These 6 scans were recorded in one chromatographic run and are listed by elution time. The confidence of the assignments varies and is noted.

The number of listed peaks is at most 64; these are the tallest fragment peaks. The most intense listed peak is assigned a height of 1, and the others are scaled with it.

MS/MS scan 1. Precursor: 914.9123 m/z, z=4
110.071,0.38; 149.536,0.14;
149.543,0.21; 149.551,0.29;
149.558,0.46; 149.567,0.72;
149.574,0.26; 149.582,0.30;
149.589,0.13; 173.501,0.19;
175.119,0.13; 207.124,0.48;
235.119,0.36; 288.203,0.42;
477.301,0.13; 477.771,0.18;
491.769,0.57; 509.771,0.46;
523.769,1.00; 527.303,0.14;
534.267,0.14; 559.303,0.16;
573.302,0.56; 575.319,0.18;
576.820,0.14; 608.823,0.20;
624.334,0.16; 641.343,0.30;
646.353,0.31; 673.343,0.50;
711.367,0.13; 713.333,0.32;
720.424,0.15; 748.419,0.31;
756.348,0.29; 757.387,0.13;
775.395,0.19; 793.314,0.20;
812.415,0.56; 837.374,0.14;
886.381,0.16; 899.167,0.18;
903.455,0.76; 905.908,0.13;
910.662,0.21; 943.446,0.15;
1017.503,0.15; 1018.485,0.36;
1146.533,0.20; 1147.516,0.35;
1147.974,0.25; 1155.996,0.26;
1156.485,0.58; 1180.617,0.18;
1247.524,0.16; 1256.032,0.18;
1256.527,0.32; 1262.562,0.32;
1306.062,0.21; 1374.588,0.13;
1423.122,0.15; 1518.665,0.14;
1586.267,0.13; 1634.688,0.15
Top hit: (tmtpro)-TAM(ox)STPHVAEPAENEHDEQDEN(deam)GAEASAELR (confidence 0.98)
Ion assignments: [(110.071, "imm(H)"), (175.119, "y1"), (207.124, "internal PH-CO"), (235.119, "internal PH"), (288.203, "y2"), (477.301, "b2"), (523.769, "b7(2+)"), (534.267, "internal PHVAE"), (573.302, "b8(2+)"), (575.319, "y5"), (608.823, "b9(2+)"), (624.334, "b3"), (646.353, "y6"), (673.343, "b10(2+)"), (711.367, "b4"), (713.333, "b17(3+)"), (748.419, "b5-CH4SO"), (756.348, "b18(3+)"), (757.387, "b12(2+)"), (775.395, "y7"), (812.415, "b5"), (837.374, "b20(3+)"), (886.381, "y16(2+)"), (903.455, "y9"), (910.662, "precursor-NH3(4+)"), (943.446, "b15(2+)"), (1018.485, "y10"), (1147.516, "y11"), (1147.974, "y21-NH3(2+)"), (1156.485, "y21(2+)"), (1247.524, "y23-H2O(2+)"), (1256.527, "y23(2+)"), (1262.562, "y12"), (1306.062, "y24(2+)"), (1374.588, "y25(2+)"), (1423.122, "y26(2+)"), (1634.688, "y15")]

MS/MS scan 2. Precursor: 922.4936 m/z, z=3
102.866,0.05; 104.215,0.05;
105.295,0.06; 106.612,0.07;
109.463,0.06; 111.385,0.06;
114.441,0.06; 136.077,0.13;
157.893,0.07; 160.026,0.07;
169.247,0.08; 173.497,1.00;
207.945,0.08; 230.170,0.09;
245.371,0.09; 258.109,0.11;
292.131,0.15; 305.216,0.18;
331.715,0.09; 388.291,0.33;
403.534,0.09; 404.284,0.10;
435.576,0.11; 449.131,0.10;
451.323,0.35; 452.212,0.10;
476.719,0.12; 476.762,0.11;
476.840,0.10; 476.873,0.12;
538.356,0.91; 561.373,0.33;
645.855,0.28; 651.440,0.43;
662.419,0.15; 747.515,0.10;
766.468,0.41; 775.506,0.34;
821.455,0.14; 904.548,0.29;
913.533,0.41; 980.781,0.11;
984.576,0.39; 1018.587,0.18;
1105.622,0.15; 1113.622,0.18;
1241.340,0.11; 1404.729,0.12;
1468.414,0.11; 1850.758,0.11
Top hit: K(tmtpro)QTIENSQGAYQEAFDISK(tmtpro) (confidence 0.98)
Ion assignments: [(136.077, "imm(Y)"), (258.109, "internal QE"), (292.131, "internal YQ"), (305.216, "intact tag"), (331.715, "b3(2+)"), (451.323, "y1"), (538.356, "y2"), (561.373, "b2"), (645.855, "b9(2+)"), (651.440, "y3"), (662.419, "b3"), (766.468, "y4"), (775.506, "b4"), (904.548, "b5"), (913.533, "y5"), (984.576, "y6"), (1018.587, "b6"), (1105.622, "b7"), (1113.622, "y7"), (1404.729, "y9")]

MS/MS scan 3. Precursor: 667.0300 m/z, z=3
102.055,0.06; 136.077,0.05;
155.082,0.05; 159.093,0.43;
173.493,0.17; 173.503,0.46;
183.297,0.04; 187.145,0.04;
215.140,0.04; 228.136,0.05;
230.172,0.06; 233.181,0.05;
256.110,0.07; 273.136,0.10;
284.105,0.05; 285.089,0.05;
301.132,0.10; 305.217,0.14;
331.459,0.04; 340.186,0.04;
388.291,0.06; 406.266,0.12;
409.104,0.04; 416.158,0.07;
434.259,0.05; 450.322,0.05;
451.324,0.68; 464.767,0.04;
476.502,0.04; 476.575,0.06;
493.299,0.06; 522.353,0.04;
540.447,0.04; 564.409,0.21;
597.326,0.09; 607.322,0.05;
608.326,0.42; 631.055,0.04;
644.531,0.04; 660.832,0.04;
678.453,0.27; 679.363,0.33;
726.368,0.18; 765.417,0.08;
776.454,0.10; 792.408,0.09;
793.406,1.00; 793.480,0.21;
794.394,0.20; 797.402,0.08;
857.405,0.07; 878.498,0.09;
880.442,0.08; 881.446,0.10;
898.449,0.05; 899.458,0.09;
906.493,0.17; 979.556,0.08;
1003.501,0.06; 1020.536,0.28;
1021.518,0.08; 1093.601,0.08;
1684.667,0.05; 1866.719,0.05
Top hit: (tmtpro)-TSDANINWN(deam)NLK(tmtpro) (confidence 0.95)
Ion assignments: [(159.093, "imm(W)"), (228.136, "internal NI"), (273.136, "internal NW-CO"), (301.132, "internal NW"), (305.217, "intact tag"), (406.266, "b1"), (416.158, "internal NWN(deam)"), (451.324, "y1"), (493.299, "b2"), (564.409, "y2"), (608.326, "b3"), (678.453, "y3"), (679.363, "b4"), (765.417, "a5"), (776.454, "y4-NH3"), (793.406, "b5"), (793.480, "y4"), (878.498, "a6"), (906.493, "b6"), (979.556, "y5"), (1003.501, "b7-NH3"), (1020.536, "b7"), (1093.601, "y6")]

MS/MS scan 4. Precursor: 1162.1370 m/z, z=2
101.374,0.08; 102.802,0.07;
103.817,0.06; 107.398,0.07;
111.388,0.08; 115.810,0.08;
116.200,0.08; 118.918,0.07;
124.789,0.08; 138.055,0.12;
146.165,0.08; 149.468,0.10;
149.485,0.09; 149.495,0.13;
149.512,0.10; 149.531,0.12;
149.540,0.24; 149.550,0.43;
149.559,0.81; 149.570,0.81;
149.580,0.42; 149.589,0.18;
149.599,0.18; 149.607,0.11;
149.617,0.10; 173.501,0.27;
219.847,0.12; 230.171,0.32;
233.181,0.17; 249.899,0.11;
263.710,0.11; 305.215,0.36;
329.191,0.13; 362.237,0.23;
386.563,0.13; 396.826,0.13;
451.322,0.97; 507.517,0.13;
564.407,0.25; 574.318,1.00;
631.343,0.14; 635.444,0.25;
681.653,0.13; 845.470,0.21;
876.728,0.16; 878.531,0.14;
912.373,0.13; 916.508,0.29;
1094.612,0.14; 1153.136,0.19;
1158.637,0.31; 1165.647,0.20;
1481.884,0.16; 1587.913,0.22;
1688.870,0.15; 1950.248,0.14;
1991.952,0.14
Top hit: (tmtpro)-GPDGLTALEATDNQ(deam)AIK(tmtpro) (confidence 0.65); or (tmtpro)-GPDGLTALEATDN(deam)QAIK(tmtpro) (confidence 0.35)
The doubt is over which residue is modified.
Ion assignments (best match): [(305.215, "intact tag"), (362.237, "b1"), (451.322, "y1"), (564.407, "y2"), (574.318, "b3"), (631.343, "b4"), (635.444, "y3"), (845.470, "b6"), (878.531, "y5"), (916.508, "b7"), (1094.612, "y7"), (1153.136, "precursor-H2O(2+)"), (1158.637, "b9"), (1165.647, "y8")]

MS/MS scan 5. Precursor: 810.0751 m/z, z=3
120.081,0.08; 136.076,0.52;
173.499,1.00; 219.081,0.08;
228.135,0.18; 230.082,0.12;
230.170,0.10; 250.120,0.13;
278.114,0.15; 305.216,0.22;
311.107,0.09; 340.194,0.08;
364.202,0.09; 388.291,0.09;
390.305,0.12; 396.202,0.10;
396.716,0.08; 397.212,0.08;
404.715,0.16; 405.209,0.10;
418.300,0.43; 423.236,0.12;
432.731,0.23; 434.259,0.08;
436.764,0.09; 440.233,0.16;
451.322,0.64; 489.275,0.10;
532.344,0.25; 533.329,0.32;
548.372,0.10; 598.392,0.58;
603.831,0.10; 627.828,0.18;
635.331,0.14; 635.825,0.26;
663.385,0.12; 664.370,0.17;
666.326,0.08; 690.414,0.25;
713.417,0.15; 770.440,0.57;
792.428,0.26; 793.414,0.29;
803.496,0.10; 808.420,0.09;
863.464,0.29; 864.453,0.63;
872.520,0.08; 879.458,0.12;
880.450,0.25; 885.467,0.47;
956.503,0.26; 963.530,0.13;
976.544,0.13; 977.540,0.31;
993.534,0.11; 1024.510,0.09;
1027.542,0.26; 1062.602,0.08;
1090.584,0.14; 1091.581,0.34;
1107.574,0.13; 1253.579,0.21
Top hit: (tmtpro)-LN(deam)MEAINYM(ox)AADGDFK(tmtpro) (confidence 0.90)
Ion assignments: [(120.081, "imm(F)"), (136.076, "imm(Y)"), (219.081, "internal M(ox)A"), (228.135, "internal IN"), (250.120, "internal NY-CO"), (278.114, "internal NY"), (305.216, "intact tag"), (311.107, "internal YM(ox)"), (390.305, "a1"), (418.300, "b1"), (451.322, "y1"), (533.329, "b2"), (598.392, "y2"), (664.370, "b3"), (713.417, "y3"), (770.440, "y4"), (793.414, "b4"), (864.453, "b5"), (885.467, "y5"), (956.503, "y6"), (977.540, "b6"), (1027.542, "y7"), (1091.581, "b7")]

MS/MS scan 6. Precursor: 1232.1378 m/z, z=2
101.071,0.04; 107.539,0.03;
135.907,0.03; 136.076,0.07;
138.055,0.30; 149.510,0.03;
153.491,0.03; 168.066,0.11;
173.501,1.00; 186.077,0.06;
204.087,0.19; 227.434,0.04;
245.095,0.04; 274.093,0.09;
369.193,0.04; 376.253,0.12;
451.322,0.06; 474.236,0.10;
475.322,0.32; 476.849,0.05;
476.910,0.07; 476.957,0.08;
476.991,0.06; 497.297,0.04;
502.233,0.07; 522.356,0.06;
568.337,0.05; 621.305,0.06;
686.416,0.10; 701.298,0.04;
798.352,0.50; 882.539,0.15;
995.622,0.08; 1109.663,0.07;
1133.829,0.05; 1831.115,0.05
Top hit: (tmtpro)-AVPNPVINPYQPAPPSGYFM (confidence 0.90)
Ion assignments: [(101.071, "imm(Q)"), (136.076, "imm(Y)"), (376.253, "b1"), (475.322, "b2"), (502.233, "internal PPSGY"), (686.416, "b4"), (701.298, "y6"), (798.352, "y7"), (882.539, "b6"), (995.622, "b7"), (1109.663, "b8")]

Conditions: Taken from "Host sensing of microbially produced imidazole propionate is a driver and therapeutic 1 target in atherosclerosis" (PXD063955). Species sampled: Mus musculus. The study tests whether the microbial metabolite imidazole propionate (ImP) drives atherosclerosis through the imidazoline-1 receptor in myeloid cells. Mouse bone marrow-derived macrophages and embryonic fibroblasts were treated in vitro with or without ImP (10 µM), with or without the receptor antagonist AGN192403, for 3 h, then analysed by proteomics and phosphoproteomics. The digestion used trypsin. Instrument used: Orbitrap Fusion. Fragmentation used: HCD.